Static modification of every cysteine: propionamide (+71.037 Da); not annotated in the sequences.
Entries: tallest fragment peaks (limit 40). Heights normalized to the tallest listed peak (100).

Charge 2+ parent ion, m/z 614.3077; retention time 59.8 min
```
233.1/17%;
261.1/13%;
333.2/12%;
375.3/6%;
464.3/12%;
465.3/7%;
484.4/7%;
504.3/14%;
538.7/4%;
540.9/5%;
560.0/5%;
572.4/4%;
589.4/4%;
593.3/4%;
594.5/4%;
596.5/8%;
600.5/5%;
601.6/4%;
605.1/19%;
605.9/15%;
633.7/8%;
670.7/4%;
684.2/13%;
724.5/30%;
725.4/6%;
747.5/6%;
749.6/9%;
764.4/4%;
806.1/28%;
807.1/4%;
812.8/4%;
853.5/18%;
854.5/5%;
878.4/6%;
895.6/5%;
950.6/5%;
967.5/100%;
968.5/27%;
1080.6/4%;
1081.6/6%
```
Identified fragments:
ion	m/z
y3 +GEK	333.2
y4 +M	464.3
y6 +IF	724.5
y7 +E	853.5
y8 +N	967.5
y8++	484.4
y9 +L	1080.6
y9++	540.9
b2 +FL	261.1
b3 +N	375.3
b4 +E	504.3
b6 +IF	764.4
b7 +M	895.6
b9 +GE	1081.6
y5-H2O	593.3
b5-NH3	600.5
b6-NH3	747.5
b7-NH3	878.4
a2	233.1
a5	589.4
p-H2O++	605.1
y6 isotope	725.4
y7 isotope	854.5
y8 isotope	968.5
Peptide call: FLNEIFMGEK
Reliability: 99%
Alternative assignments: none found
Calculated monoisotopic mass: 1226.6005 Da
Mass error: +0.2 ppm
Intensity explained: 73%
Backbone bonds with an ion: 7 of 9
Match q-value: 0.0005

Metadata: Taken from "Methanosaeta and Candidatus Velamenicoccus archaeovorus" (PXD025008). Recorded for this sample: run type: fraction series; organism: Methanosaeta and Candidatus Velamenicoccus archaeovorus (enrichment culture); material: cells; medium: methanogenic medium with limonene as carbon source; fraction: gel slice 10. The digest was prepared with trypsin. The peptide ions were fragmented by CID; the mass spectrometer was LTQ Orbitrap Velos. Fragment masses are of low resolution, good to about 0.5 m/z.